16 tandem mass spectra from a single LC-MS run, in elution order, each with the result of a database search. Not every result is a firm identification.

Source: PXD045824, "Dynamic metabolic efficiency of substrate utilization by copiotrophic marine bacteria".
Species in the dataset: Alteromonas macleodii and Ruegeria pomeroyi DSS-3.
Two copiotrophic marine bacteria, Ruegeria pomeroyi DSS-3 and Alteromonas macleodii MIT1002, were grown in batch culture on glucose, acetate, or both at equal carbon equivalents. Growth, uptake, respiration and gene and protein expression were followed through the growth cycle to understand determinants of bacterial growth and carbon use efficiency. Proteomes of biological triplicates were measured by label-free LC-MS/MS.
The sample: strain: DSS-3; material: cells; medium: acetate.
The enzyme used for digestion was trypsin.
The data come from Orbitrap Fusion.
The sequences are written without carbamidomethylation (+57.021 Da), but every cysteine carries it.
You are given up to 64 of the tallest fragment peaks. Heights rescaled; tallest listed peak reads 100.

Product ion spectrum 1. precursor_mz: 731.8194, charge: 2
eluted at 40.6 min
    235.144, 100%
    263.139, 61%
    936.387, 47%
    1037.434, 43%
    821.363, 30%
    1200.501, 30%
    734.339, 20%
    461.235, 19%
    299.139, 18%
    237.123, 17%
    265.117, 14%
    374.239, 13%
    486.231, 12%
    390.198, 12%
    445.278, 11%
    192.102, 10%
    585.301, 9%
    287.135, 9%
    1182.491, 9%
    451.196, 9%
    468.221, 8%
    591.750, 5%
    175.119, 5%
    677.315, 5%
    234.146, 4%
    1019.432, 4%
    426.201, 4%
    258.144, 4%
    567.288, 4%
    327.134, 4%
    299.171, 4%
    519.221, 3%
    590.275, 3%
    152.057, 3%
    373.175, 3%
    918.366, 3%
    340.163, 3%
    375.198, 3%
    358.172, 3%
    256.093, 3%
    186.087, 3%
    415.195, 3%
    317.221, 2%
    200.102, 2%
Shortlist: no reliable match
Precursor neutral mass: 1461.624 Da

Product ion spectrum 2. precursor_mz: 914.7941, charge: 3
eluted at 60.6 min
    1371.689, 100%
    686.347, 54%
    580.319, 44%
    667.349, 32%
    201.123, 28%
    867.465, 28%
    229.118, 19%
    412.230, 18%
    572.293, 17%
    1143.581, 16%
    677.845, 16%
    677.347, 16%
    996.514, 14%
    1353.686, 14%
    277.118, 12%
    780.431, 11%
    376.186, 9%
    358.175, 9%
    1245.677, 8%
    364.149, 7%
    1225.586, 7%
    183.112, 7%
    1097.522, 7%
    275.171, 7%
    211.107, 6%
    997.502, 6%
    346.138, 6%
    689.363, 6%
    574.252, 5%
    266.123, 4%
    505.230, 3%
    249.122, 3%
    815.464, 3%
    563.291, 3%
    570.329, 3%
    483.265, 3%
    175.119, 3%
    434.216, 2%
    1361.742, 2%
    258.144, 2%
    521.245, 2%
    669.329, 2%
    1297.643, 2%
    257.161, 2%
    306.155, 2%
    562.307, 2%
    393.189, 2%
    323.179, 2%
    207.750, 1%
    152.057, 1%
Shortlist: none found
Precursor neutral mass: 2741.360 Da

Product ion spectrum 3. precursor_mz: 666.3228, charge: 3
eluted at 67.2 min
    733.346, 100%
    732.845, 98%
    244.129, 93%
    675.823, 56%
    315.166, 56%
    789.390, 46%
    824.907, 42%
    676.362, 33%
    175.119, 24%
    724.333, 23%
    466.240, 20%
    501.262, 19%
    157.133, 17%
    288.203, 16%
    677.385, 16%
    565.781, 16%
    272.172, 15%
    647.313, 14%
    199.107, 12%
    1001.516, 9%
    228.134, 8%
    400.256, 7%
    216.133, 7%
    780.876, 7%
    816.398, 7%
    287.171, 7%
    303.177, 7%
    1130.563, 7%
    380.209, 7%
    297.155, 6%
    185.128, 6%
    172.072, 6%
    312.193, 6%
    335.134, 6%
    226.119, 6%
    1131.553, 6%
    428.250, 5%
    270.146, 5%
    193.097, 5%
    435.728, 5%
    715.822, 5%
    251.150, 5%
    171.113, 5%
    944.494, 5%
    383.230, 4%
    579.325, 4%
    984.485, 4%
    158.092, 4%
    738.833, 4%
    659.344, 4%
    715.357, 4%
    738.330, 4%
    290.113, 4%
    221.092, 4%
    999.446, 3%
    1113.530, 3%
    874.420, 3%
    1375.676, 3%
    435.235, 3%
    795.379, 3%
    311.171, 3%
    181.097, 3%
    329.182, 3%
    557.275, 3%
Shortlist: no confident match
Precursor neutral mass: 1995.947 Da

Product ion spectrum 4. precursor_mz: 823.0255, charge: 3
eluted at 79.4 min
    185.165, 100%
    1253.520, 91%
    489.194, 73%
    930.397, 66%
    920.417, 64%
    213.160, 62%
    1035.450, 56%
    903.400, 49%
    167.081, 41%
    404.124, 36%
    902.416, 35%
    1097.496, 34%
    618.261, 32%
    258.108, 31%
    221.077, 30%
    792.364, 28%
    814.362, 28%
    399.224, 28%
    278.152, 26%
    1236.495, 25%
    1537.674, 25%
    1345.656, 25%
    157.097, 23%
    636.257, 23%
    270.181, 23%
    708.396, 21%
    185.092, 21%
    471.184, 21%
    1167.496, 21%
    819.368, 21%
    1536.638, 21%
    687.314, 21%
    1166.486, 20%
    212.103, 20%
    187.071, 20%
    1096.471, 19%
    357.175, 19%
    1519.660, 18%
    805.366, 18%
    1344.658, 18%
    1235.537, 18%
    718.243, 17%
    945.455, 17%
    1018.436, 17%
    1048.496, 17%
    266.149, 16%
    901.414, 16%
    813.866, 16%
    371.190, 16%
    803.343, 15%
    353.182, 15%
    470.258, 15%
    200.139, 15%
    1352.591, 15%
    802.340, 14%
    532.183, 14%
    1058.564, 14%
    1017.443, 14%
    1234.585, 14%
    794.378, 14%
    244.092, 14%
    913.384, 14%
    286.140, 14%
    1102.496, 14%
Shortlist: none found
Precursor neutral mass: 2466.055 Da
Several fragments fit a peptide of similar m/z: IVGEAGCDQPSVSMDQRFPNGSD (3+, m/z 822.69): b2 213.16, y2 221.08, b3 270.18, b4 399.22, b5 470.26, y5 489.19, b7 687.31, y7 792.36, b8 802.34, y8 920.42, b9 930.40, y9 1035.45, y10 1166.49, y11 1253.52, y12 1352.59

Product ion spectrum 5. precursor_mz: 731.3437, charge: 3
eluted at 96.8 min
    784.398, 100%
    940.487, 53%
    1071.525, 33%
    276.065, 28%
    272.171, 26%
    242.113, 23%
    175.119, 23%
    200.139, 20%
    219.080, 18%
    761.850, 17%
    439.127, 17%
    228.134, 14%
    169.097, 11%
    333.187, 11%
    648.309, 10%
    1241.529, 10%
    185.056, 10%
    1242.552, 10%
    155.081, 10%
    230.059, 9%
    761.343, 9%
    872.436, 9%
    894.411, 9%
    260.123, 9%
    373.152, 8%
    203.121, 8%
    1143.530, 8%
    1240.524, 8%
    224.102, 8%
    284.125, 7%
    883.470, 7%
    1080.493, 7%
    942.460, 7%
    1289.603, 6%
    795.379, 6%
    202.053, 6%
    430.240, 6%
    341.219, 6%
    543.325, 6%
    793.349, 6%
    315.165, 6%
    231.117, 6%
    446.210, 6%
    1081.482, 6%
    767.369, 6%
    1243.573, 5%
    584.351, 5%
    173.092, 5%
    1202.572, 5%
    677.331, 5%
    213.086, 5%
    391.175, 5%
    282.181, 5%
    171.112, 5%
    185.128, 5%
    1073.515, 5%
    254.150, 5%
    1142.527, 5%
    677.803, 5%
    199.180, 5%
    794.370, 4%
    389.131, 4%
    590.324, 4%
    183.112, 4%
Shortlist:
- DIDGFSAMGLSFNATTQNFR (55%)
- RPFDTIAMVDWSGGNDTGPR (10%)
Different peptides fit this precursor.
Precursor neutral mass: 2191.009 Da
Fragment matches, taking the likeliest candidate:
175.12,y1
648.31,y5-17
1241.53,b12
Probable co-eluting peptide: CDYLDPALCWTGCKDTGR (3+, m/z 729.98): b2 276.07, y3 333.19, b3 439.13, y8 894.41, y9 1080.49, y10 1240.52

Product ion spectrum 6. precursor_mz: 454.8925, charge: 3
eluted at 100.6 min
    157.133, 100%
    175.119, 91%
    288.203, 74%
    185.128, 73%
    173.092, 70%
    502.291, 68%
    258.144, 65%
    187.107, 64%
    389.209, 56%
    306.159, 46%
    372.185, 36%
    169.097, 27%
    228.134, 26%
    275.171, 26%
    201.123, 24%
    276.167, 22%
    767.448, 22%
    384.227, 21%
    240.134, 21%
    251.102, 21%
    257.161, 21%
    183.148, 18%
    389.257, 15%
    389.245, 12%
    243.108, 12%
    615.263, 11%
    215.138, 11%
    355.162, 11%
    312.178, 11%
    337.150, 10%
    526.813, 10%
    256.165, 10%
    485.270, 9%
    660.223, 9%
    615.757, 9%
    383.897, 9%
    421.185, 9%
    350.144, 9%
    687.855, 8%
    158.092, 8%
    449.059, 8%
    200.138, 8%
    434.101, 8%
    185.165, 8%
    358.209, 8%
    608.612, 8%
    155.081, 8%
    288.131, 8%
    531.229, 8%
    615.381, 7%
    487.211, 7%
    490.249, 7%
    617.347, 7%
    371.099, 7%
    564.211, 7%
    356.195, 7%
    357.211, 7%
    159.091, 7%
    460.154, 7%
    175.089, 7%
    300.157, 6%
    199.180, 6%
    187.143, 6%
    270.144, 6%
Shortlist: no peptide assigned
Precursor neutral mass: 1361.656 Da

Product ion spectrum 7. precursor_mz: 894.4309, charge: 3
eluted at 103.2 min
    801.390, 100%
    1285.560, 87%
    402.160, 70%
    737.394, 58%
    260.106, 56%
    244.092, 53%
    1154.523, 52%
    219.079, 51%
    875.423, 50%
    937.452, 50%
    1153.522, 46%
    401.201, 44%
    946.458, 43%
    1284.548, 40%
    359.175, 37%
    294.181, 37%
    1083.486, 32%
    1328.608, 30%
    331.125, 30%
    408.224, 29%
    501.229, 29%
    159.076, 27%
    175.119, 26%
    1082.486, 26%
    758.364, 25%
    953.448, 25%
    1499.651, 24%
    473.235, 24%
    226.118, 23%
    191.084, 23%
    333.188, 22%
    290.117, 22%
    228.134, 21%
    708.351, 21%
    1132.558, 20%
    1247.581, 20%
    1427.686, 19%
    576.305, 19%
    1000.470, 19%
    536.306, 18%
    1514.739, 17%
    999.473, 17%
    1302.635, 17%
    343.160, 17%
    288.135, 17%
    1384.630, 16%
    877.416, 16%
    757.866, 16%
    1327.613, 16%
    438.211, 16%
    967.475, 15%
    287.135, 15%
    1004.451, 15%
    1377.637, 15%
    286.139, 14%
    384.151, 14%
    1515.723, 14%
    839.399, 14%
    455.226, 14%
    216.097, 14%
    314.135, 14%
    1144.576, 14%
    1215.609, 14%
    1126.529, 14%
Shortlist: unidentified
Precursor neutral mass: 2680.271 Da
Several fragments fit a peptide of similar m/z: ASQDVMAENMGDELFK (2+, m/z 892.89): b2 159.08, b3 287.14, y2 294.18, b4 402.16, b5 501.23, y4 536.31, y6 708.35, y7 839.40, y9 1082.49, y10 1153.52

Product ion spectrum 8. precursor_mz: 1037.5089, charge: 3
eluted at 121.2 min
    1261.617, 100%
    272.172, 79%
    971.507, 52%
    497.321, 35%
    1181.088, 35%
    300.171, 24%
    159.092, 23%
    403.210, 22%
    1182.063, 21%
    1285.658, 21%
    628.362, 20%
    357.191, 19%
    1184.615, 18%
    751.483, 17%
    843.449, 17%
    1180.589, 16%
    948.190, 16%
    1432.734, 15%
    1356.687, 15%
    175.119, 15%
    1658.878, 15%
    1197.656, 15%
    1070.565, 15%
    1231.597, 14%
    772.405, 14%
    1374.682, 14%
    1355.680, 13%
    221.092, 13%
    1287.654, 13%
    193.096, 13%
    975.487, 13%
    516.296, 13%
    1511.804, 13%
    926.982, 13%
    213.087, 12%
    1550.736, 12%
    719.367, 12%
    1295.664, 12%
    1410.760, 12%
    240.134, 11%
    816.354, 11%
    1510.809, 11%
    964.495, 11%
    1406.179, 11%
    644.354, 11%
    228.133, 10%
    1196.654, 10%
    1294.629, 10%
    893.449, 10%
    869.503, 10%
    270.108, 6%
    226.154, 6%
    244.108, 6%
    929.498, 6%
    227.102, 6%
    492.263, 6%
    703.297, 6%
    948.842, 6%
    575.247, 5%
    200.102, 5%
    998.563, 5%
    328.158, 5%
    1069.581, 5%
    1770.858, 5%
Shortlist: no reliable match
Precursor neutral mass: 3109.505 Da
Several fragments fit a peptide of similar m/z: IWGYETPDGSFAQFTNVQAQQLMPRPK (3+, m/z 1037.17): b2 300.17, b3 357.19, y4 497.32, y5 628.36, y7 869.50, y10 1196.65, y13 1510.81

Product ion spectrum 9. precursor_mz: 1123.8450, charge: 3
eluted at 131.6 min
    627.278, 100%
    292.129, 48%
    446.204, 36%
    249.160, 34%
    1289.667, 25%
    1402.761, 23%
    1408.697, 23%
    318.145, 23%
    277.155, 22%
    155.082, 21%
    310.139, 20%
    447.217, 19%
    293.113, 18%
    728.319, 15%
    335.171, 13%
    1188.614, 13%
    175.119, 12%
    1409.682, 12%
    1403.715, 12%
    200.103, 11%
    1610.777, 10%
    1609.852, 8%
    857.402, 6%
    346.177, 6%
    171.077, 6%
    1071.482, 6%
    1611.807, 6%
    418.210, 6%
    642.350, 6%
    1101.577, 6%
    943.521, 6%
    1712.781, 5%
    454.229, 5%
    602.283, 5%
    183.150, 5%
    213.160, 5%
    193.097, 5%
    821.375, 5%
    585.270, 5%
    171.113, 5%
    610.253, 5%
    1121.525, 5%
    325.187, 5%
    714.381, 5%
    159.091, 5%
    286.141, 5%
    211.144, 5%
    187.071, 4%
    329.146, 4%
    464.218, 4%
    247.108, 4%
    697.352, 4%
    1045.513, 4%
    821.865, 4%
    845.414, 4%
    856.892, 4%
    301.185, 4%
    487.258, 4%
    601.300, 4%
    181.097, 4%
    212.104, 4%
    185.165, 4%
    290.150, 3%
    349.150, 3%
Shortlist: unknown
Precursor neutral mass: 3368.513 Da

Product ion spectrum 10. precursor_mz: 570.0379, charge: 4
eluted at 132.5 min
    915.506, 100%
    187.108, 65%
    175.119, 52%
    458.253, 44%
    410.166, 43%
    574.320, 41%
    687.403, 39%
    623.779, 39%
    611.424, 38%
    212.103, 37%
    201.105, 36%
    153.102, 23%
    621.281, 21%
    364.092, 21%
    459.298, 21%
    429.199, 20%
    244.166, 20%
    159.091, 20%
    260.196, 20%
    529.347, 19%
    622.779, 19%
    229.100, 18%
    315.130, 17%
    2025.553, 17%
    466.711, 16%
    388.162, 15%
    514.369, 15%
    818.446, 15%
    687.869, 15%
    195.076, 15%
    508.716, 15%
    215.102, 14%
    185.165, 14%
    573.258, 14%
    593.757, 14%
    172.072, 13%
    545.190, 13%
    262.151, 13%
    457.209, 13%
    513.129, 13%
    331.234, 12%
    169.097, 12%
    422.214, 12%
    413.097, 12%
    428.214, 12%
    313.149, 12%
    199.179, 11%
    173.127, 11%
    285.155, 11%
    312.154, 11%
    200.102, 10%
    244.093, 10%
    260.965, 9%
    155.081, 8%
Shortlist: no reliable match
Precursor neutral mass: 2276.122 Da

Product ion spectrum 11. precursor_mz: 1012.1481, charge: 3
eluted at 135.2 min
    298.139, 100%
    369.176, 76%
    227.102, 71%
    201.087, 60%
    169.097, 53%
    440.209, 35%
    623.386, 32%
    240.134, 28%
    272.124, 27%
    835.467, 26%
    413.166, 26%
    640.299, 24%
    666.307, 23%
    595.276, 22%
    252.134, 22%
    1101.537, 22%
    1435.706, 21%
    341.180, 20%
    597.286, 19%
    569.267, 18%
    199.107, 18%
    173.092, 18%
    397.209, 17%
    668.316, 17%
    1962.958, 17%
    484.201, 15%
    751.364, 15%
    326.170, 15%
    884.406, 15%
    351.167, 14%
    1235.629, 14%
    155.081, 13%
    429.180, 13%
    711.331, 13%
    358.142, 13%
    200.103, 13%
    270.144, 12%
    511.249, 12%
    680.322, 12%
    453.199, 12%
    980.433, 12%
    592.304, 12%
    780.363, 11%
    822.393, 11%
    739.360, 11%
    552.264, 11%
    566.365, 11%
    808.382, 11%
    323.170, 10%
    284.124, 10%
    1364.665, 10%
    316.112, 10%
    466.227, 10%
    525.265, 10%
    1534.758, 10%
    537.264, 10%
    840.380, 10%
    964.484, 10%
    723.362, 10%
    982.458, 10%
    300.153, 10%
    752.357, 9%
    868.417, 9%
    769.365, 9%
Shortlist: unidentified
Precursor neutral mass: 3033.422 Da

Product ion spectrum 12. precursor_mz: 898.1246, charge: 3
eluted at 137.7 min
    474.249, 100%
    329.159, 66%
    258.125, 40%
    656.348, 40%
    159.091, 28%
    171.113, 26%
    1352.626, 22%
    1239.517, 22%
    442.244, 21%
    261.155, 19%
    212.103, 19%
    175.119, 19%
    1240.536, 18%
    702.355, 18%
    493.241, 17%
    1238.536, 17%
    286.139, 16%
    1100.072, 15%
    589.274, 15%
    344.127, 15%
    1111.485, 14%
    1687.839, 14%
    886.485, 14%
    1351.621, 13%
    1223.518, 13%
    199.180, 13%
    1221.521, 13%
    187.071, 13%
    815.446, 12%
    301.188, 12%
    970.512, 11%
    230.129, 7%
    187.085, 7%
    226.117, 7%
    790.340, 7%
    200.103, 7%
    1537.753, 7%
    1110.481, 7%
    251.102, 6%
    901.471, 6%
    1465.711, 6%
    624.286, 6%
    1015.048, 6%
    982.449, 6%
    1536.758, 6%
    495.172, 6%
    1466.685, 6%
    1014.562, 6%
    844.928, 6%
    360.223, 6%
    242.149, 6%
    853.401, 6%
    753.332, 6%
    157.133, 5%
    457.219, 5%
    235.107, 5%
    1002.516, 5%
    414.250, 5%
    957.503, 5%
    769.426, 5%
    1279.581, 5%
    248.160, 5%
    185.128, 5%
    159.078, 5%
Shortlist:
- VADSYEILIGEEADKLLDDELVNK selected as M+1 (50%)
- LAGDPPDILIEPQLTDVGIM[Oxidation]EFHR (10%)
Different peptides fit this precursor.
Precursor neutral mass: 2691.352 Da (M+1 peak)
Fragment matches, taking the likeliest candidate:
171.11,b2
261.16,y2
286.14,b3
360.22,y3
957.50,y17(2+)
1687.84,y15
Probable co-eluting peptide: YAMTGVPMDFALDYDDALIDPAMR (3+, m/z 897.74): y1 175.12, b2 235.11, y4 474.25, y5 589.27, y6 702.36, y7 815.45

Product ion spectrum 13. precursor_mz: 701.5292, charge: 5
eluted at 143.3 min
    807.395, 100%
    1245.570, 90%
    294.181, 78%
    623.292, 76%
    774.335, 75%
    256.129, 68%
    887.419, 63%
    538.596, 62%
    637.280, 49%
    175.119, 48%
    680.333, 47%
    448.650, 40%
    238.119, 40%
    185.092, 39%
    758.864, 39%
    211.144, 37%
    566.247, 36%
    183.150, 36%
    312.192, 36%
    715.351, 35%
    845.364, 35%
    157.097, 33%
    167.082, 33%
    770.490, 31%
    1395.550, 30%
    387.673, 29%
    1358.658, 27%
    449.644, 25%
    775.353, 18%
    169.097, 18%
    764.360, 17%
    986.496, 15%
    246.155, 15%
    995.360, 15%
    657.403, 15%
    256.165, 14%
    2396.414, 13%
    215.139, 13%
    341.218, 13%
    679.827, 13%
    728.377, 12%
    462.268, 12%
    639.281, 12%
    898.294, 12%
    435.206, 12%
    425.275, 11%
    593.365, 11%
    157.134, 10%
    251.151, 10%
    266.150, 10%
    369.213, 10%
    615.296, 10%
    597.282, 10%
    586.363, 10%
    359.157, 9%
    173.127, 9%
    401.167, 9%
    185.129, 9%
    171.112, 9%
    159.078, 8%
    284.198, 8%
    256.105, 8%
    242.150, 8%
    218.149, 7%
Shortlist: no confident match
Precursor neutral mass: 3502.610 Da

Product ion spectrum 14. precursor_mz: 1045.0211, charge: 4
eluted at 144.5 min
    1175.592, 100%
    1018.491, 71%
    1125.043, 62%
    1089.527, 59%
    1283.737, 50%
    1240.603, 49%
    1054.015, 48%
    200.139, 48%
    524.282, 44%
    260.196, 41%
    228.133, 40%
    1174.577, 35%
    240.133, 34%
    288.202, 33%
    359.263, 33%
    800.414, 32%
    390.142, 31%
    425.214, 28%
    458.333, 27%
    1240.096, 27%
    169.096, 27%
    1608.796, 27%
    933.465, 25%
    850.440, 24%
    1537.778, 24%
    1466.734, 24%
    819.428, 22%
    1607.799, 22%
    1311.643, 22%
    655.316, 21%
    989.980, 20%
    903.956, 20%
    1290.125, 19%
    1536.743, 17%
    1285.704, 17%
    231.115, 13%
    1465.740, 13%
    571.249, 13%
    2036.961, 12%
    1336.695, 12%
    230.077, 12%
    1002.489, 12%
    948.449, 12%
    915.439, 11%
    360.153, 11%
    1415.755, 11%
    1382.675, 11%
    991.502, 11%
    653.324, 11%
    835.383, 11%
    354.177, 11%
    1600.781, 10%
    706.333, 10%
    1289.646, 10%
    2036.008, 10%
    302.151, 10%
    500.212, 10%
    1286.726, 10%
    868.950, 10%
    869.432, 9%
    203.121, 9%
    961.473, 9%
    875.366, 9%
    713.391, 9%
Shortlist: unidentified
Precursor neutral mass: 4176.055 Da

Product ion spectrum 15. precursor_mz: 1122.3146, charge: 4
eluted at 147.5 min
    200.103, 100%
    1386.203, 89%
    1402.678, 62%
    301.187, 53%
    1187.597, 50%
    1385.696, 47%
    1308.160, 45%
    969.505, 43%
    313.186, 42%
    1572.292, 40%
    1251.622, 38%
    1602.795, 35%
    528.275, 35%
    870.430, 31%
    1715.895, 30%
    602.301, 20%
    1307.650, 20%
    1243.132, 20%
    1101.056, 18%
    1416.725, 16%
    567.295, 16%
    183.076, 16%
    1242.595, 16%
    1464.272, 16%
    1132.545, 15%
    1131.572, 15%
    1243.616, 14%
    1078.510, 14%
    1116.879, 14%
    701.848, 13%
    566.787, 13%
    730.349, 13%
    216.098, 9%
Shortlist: not identified
Precursor neutral mass: 4485.229 Da

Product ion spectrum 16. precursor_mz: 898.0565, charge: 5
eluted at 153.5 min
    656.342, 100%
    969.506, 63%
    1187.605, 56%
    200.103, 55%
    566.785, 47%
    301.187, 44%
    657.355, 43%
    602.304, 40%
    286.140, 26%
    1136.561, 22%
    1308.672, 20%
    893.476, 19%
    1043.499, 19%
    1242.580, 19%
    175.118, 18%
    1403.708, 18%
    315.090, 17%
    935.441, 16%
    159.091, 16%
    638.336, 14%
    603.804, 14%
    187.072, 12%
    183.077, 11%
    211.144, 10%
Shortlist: none found
Precursor neutral mass: 4485.246 Da